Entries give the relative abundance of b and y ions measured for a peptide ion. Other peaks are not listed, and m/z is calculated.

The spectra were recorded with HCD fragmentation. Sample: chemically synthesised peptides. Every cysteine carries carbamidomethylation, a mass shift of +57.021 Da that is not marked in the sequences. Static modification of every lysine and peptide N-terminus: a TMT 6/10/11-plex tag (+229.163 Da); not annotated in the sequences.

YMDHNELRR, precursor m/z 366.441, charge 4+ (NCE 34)
166.114 3 y2++
175.119 66 y1
222.656 95 y3++
275.488 40 y6+++
287.177 9 y4++
313.830 4 y7+++
331.220 3 y2
344.198 100 y5++
357.510 2 y8+++
388.684 20 b4++
393.234 89 b1
412.728 82 y6++
430.215 6 b8+++
444.304 5 y3
445.705 16 b5++
470.241 34 y7++
510.226 6 b6++
524.274 25 b2
535.762 14 y8++
639.301 74 b3
687.390 5 y5
776.360 2 b4

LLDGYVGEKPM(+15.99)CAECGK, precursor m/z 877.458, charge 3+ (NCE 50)
343.254 100 b1
376.276 29 y1
433.297 26 y2
456.338 29 b2
571.365 89 b3
593.328 28 y3
628.387 43 b4
722.370 11 y4
791.450 36 b5
793.408 16 y5
890.518 9 b6
947.540 7 b7
953.438 4 y6
1076.583 6 b8

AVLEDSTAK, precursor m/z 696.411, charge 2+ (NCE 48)
301.207 100 b1
376.276 22 y1
400.276 48 b2
447.313 12 y2
513.360 13 b3
548.361 5 y3
635.393 10 y4
642.402 6 b4
750.419 3 y5
757.429 13 b5
844.461 3 b6
879.462 2 y6
945.509 1 b7
992.546 1 y7

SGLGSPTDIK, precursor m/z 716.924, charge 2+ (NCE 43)
317.202 29 b1
374.224 45 b2
376.276 65 y1
401.747 2 y5++
487.308 34 b3
489.360 100 y2
544.329 38 b4
604.387 16 y3
631.361 38 b5
705.434 5 y4
802.487 33 y5
829.462 5 b7
889.519 6 y6
944.489 48 b8
946.541 12 y7
1057.573 5 b9
1059.625 2 y8
1116.646 5 y9

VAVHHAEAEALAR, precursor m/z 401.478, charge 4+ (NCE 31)
175.119 33 y1
180.124 5 y3++
246.156 69 y2
318.705 4 b4++
325.185 7 b7+++
329.239 5 b1
348.864 5 b8+++
359.240 56 y3
387.235 70 b5++
400.276 14 b2
422.753 59 b6++
430.277 59 y4
487.274 100 b7++
499.344 26 b3
522.793 49 b8++
559.320 10 y5
587.314 33 b9++
622.833 7 b10++
630.357 4 y6
636.403 74 b4
773.462 3 b5

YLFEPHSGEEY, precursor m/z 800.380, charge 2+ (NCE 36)
182.081 3 y1
393.234 22 b1
506.318 38 b2
508.774 15 b6++
552.290 7 b7++
580.801 5 b8++
645.322 8 b9++
653.386 41 b3
709.843 4 b10++
721.279 5 y6
782.429 100 b4
818.332 8 y7
879.481 18 b5
1016.540 3 b6

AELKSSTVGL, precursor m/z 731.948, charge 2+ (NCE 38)
132.102 1 y1
189.123 3 y2
288.192 1 y3
301.207 17 b1
430.250 31 b2
494.316 14 b5++
537.832 37 b6++
543.334 14 b3
588.355 100 b7++
637.890 54 b8++
666.400 36 b9++
900.592 2 b4
920.561 9 y7
987.624 1 b5
1033.646 7 y8
1074.656 2 b6
1162.688 6 y9
1175.704 3 b7

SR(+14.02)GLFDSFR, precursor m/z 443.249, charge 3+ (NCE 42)
175.119 65 y1
244.163 7 b2++
272.674 5 b3++
317.202 12 b1
322.187 9 y2
329.216 5 b4++
402.750 10 b5++
409.219 78 y3
460.264 100 b6++
503.780 10 b7++
524.246 31 y4
577.314 2 b8++
671.315 23 y5
784.399 4 y6
804.493 1 b5
841.420 14 y7
919.520 5 b6

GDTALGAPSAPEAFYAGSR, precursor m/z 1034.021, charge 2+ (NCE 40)
175.119 35 y1
287.192 9 b1
319.172 7 y3
390.210 14 y4
402.219 88 b2
503.266 66 b3
553.273 23 y5
574.303 85 b4
687.387 45 b5
700.341 12 y6
744.409 100 b6
771.378 39 y7
815.446 61 b7
997.474 29 y9
999.531 13 b9
1068.511 11 y10
1070.568 17 b10
1155.543 5 y11
1252.596 66 y12
1323.633 13 y13
1380.654 35 y14
1493.738 16 y15
1564.775 7 y16
1665.823 14 y17

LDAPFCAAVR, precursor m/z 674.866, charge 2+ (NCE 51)
175.119 49 y1
274.187 5 y2
343.254 19 b1
345.224 3 y3
416.262 6 y4
458.281 100 b2
529.318 76 b3
576.292 2 y5
626.371 11 b4
723.361 1 y6
773.440 11 b5
820.413 3 y7
891.451 8 y8
933.470 2 b6

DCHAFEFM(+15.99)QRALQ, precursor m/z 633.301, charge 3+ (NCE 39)
147.076 13 y1
260.160 2 y2
321.647 100 b3++
345.197 31 b1
357.166 44 b4++
430.700 9 b5++
487.299 4 y4
495.221 11 b6++
505.228 49 b2
642.287 22 b3
713.324 9 b4
762.393 2 y6
909.461 2 y7

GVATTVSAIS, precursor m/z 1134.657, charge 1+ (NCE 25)
287.192 2 b1
386.260 11 b2
457.297 14 b3
558.345 17 b4
659.393 29 b5
758.461 58 b6
845.493 38 b7
916.530 62 b8
1029.614 100 b9

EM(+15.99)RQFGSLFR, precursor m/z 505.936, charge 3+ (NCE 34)
175.119 100 y1
331.678 22 b3++
359.213 67 b1
435.271 11 y3
522.303 22 y4
541.269 22 b7++
579.325 89 y5
597.811 22 b8++
671.345 11 b9++
726.393 33 y6
854.452 22 y7

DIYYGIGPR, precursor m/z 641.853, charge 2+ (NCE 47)
175.119 25 y1
272.172 9 y2
329.193 11 y3
345.197 100 b1
442.277 4 y4
458.281 58 b2
499.299 9 y5
621.345 59 b3
662.362 6 y6
784.408 21 b4
825.425 8 y7
841.429 27 b5
938.509 24 y8
954.513 1 b6